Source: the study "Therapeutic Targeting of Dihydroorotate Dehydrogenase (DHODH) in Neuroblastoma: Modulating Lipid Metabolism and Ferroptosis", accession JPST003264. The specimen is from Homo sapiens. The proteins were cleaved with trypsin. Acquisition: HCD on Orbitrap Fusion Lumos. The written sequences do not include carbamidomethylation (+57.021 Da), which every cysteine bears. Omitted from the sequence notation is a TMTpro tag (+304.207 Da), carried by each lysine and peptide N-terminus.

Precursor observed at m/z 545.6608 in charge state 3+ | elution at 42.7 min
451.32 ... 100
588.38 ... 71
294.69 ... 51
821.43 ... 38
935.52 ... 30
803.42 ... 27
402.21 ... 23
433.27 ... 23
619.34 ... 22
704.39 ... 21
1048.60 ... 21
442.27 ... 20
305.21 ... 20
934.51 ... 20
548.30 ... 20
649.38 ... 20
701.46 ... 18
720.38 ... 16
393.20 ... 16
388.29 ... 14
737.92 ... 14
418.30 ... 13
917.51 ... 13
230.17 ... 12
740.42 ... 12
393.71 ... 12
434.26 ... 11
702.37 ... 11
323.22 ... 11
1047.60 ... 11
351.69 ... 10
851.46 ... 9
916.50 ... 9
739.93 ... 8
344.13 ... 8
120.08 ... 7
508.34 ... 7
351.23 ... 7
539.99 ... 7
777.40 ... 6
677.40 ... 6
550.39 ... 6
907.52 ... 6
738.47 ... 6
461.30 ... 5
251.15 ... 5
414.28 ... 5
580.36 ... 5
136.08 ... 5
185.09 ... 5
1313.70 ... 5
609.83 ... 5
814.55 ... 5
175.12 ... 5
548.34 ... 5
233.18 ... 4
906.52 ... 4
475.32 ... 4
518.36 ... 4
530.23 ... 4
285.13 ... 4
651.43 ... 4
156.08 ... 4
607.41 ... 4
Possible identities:
  ENATTLLHK 0.99
Calculated monoisotopic mass: 1633.9649 Da
Mass error: -2.6 ppm
Intensity explained: 51%
Backbone bonds with an ion: 8 of 8
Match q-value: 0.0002
Source protein: Kinetochore-associated protein 1 (KNTC1, P50748)
Protein's organism: Homo sapiens
Neutral mass: 1633.961 Da
Residues whose order the peaks leave open: none
Peaks accounted for:
451.32 ... 100 y1+
588.38 ... 71 y2+
294.69 ... 51 y2++
821.43 ... 38 b5+
935.52 ... 30 ?
803.42 ... 27 b5-H2O+
402.21 ... 23 ?
433.27 ... 23 ?
619.34 ... 22 b3+
704.39 ... 21 ?
1048.60 ... 21 ?
442.27 ... 20 ?
305.21 ... 20 whole tag
934.51 ... 20 b6+
548.30 ... 20 b2+
649.38 ... 20 ?
701.46 ... 18 y3+
720.38 ... 16 b4+
393.20 ... 16 ?
388.29 ... 14 ?
737.92 ... 14 ?
418.30 ... 13 ?
917.51 ... 13 ?
230.17 ... 12 ?
740.42 ... 12 ?
393.71 ... 12 ?
434.26 ... 11 b1+
702.37 ... 11 b4-H2O+
323.22 ... 11 ?
1047.60 ... 11 b7+
351.69 ... 10 ?
851.46 ... 9 ?
916.50 ... 9 b6-H2O+
739.93 ... 8 ?
344.13 ... 8 ?
120.08 ... 7 ?
508.34 ... 7 ?
351.23 ... 7 y3++
539.99 ... 7 ?
777.40 ... 6 ?
677.40 ... 6 ?
550.39 ... 6 ?
907.52 ... 6 ?
738.47 ... 6 ?
461.30 ... 5 ?
251.15 ... 5 internal-LH
414.28 ... 5 ?
580.36 ... 5 ?
136.08 ... 5 ?
185.09 ... 5 ?
1313.70 ... 5 ?
609.83 ... 5 ?
814.55 ... 5 y4+
175.12 ... 5 ?
548.34 ... 5 ?
233.18 ... 4 ?
906.52 ... 4 a6+
475.32 ... 4 ?
518.36 ... 4 ?
530.23 ... 4 ?
285.13 ... 4 ?
651.43 ... 4 ?
156.08 ... 4 ?
607.41 ... 4 ?